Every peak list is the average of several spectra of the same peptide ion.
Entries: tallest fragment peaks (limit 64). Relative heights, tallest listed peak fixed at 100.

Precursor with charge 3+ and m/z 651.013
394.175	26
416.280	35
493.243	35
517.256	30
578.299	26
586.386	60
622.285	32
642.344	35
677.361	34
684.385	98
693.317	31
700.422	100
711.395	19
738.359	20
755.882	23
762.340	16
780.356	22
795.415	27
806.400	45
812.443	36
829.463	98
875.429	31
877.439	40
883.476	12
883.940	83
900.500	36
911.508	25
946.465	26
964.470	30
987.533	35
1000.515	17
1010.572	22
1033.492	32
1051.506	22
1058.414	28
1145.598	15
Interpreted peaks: 416.280 [y4]; 586.386 [y6 +GI]; 700.422 [y7 +N]; 829.463 [y8 +E]; 900.500 [y9 +A]; 987.533 [y10 +S]; 1145.598 [y12 +AS]; 755.882 [y15++ +HVE]; 883.940 [y18++ +NAA]; 578.299 [b6]; 677.361 [b7 +V]; 806.400 [b8 +E]; 877.439 [b9 +A]; 964.470 [b10 +S]; 1051.506 [b11 +S]; 812.443 [y8-NH3]; 883.476 [y9-NH3]; 875.429 [y18-NH3++]; 946.465 [b10-H2O]; 1033.492 [b11-H2O]; 394.175 [NAAH internal]
Putative peptide: AINAAHVEASSAENGIGLVK
Probability correct: 0.99
Mods: none
Formula: C83H139N25O29
Intensity explained: 65%
Bond coverage: 12 of 19

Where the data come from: Derived from Zea mays. Note that fragmentation was by CID.